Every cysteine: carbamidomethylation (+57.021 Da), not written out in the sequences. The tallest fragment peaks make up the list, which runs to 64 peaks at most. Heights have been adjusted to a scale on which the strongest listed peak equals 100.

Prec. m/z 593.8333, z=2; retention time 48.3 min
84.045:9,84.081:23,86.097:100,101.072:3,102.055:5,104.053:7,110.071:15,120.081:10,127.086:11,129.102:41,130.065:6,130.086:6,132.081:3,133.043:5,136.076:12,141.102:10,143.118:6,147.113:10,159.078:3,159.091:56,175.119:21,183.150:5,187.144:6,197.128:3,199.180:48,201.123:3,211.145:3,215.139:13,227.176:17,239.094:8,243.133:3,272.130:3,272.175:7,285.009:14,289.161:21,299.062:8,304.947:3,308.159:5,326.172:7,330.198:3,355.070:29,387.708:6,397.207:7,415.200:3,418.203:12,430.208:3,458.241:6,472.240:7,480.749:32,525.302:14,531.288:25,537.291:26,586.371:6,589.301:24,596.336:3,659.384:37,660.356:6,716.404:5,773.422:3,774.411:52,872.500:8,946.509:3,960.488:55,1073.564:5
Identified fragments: {"y(1) +R": 175.12, "y(2) +N": 289.16, "y(3) +E": 418.20, "y(4) +I": 531.29, "y(5) +K": 659.38, "y(5)++": 330.20, "y(6) +D": 774.41, "y(6)++": 387.71, "y(7) +W": 960.49, "y(7)++": 480.75, "y(8) +L": 1073.56, "y(8)++": 537.29, "b(2) +IL": 227.18, "y(7)-NH3++": 472.24, "a(2)": 199.18, "int. IE-CO": 215.14, "int. IE": 243.13, "int. LWD": 415.20, "int. WDK": 430.21, "Imm-E-H2O": 84.05, "Imm-K-NH3": 84.08, "Imm-L/I": 86.10, "Imm-E": 102.06, "Imm-W": 159.09}
Assignment: ILWDKIENR
Match confidence: almost certain
Mods: none; Formula: C54H87N15O15; Mass error: +1.2 ppm; Cleavages seen: 8 of 8; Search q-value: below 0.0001; Species: Dreissena polymorpha; Residues whose order the peaks leave open: none

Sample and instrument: Sample source (organism): Dreissena polymorpha. Proteins were proteolysed with trypsin. Instrument of acquisition: Q Exactive.